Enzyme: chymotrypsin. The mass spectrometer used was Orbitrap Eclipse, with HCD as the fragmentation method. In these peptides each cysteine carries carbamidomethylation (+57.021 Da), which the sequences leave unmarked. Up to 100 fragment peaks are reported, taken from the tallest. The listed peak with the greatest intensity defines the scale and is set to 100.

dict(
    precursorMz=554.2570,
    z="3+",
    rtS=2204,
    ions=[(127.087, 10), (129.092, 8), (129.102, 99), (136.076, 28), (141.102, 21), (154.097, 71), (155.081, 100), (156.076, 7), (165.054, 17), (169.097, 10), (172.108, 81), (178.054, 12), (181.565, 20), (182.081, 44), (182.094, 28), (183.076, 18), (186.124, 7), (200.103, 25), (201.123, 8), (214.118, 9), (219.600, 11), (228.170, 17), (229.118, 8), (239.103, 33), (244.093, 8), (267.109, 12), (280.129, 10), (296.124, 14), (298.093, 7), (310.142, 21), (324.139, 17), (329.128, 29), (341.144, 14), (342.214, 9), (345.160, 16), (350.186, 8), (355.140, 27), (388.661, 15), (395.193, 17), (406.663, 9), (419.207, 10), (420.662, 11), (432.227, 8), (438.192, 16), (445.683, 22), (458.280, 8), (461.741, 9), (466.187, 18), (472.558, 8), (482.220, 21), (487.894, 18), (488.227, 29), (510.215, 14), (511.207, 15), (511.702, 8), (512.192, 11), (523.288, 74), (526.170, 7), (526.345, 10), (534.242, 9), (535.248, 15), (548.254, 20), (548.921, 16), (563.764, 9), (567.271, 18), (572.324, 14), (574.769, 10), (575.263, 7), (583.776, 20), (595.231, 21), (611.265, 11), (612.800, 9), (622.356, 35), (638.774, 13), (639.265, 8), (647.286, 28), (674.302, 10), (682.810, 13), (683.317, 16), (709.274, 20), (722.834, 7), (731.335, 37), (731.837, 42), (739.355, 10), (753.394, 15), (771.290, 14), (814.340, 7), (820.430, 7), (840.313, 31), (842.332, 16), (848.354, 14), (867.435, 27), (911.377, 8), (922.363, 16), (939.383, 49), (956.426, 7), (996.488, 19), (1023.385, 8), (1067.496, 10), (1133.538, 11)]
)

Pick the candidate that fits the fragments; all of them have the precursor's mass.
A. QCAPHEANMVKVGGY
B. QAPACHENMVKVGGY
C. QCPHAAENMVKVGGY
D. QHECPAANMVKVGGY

B, i.e. QAPACHENMVKVGGY. Ion matches (b and y): 9 for A, 16 for B, 10 for C and 9 for D.

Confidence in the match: almost certain, 99%
Peak assignments: a2 (172.108), y5 (523.288), y1 (182.081), b14-NH3++ (731.837), y13++ (731.335), y6 (622.356), y2 (239.103), y13+++ isotope (488.227), internal PAC (329.128), y11++ (647.286), immonium Y (136.076), b2-H2O (182.094), y8 (867.435), b2 (200.103), b8-H2O++ (445.683), internal PACHE (595.231), internal AP-CO (141.102), internal PACHEN (709.274), precursor-H2O+++ (548.254), y9 (996.488), y13+++ (487.894), b2-NH3 (183.076), y10++ (567.271), internal PACH (466.187), internal VK (228.170), b6-H2O++ (324.139), y4 (395.193), b12++ (683.317), internal NMV (345.160), y7 (753.394), b7-H2O++ (388.661), y3 (296.124), b5-H2O (510.215), y11-NH3++ (638.774), y12++ (682.810), internal HE (267.109), internal HENM (512.192), y10 (1133.538), b3-NH3 (280.129), y12-NH3++ (674.302), internal AP (169.097), internal KVGG (342.214), internal VGG (214.118), b4-H2O (350.186), b9-NH3++ (511.702), internal MVKV (458.280), internal EN (244.093)